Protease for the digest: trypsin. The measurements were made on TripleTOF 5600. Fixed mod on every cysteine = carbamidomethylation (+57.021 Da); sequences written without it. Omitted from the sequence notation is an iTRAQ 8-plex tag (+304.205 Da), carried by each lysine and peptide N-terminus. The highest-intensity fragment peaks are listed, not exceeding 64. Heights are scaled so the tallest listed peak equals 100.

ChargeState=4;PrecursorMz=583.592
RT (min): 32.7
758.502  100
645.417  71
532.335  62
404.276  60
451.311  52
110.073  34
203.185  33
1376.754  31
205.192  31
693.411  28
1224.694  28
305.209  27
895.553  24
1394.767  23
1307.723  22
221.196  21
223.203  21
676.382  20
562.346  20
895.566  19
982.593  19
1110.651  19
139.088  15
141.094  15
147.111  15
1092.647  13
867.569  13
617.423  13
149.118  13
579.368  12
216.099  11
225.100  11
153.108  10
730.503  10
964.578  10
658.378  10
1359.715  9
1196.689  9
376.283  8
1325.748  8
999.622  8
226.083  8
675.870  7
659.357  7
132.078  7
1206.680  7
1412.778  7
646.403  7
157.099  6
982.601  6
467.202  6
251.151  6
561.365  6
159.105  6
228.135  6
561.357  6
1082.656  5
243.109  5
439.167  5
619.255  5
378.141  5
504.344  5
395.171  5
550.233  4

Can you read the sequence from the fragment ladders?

Converting the precursor at m/z 583.592 (4+) to neutral mass gives 2330.339 Da.

y series, C-terminal residue first, counted from water plus a proton (19.018):
y1 451.311: +432.293 = K(+304.21)
y2 579.368: +128.057 = Q
y3 693.411: +114.043 = N
Mass difference, last y ion to MH+: 1637.94 = unidentified residues

Here is the b series, read from the N-terminus and starting from a proton (1.007):
b1 404.276: +403.269 = V with the terminal +304.21
b2 532.335: +128.059 = Q
b3 645.417: +113.082 = L/I
b4 758.502: +113.085 = L/I
b5 895.566: +137.064 = H
b6 982.601: +87.035 = S
b7 1110.651: +128.050 = Q
b8 1224.694: +114.043 = N
b9 1325.748: +101.054 = T
b10 1412.778: +87.030 = S

Between the cleavages of b 1412.778 and y 693.411, by the precursor mass: 226.16 = tentatively L/I + L/I

So far the sequence reads VQLLHSQNTS<226.16>NQK, with masses in place of the unread parts. Read L as L or I.

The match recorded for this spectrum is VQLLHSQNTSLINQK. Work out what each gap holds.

226.16 Da is LI, whose residues add up to 226.168.
Calculated mass 2330.353 Da; observed 2330.339 Da.

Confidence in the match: 99%
Annotation: 451.31 (y1+), 579.37 (y2+), 693.41 (y3+), 404.28 (b1+), 532.34 (b2+), 645.42 (b3+), 758.50 (b4+), 895.57 (b5+), 982.60 (b6+), 1110.65 (b7+), 1224.69 (b8+), 1325.75 (b9+), 1412.78 (b10+), 561.37 (y2-H2O+), 562.35 (y2-NH3+), 676.38 (y3-NH3+), 964.58 (b6-H2O+), 1092.65 (b7-H2O+), 1206.68 (b8-H2O+), 1307.72 (b9-H2O+), 1394.77 (b10-H2O+), 376.28 (a1+), 504.34 (a2+), 617.42 (a3+), 730.50 (a4+), 867.57 (a5+), 1082.66 (a7+), 1196.69 (a8+), 243.11 (int(QN)), 251.15 (int(LH)), 110.07 (imm H), 305.21 (cleaved tag)